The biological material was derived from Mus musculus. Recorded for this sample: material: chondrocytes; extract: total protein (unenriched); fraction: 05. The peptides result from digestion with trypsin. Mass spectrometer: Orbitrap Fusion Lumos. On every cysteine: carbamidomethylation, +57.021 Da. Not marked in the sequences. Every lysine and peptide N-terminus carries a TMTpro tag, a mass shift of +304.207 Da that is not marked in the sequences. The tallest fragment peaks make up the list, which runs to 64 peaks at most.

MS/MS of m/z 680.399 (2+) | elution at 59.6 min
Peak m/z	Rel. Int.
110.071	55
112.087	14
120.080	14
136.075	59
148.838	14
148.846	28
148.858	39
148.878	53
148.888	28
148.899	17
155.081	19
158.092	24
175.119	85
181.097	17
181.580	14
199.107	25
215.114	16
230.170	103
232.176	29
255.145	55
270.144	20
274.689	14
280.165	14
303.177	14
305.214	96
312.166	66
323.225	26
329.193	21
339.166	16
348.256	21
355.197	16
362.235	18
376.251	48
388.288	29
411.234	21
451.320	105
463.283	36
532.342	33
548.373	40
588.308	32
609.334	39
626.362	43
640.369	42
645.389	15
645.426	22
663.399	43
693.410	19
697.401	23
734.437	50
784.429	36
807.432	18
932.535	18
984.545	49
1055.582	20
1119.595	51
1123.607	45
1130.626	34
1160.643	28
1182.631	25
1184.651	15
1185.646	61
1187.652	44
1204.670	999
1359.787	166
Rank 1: ASLSAPTVGPR
P(correct): 99%
PTMs: only the fixed ones; Theoretical neutral mass: 1358.7843 Da; Matched intensity: 32%; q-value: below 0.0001; Organism: Mus musculus; Neutral mass: 1358.783 Da
Explained peaks:
112.087: immonium R-NH3
158.092: y1-NH3+
175.119: y1+
255.145: y2-NH3+
270.144: APT internal
305.214: tag ion
312.166: y3-NH3+
329.193: y3+
348.256: a1+
355.197: PTVG internal
376.251: b1+
411.234: y4-NH3+
463.283: b2+
548.373: a3+
609.334: y6-NH3+
626.362: y6+
645.389: b4-H2O+
663.399: b4+
697.401: y7+
734.437: b5+
784.429: y8+
932.535: b7+
984.545: y10+
1359.787: prec+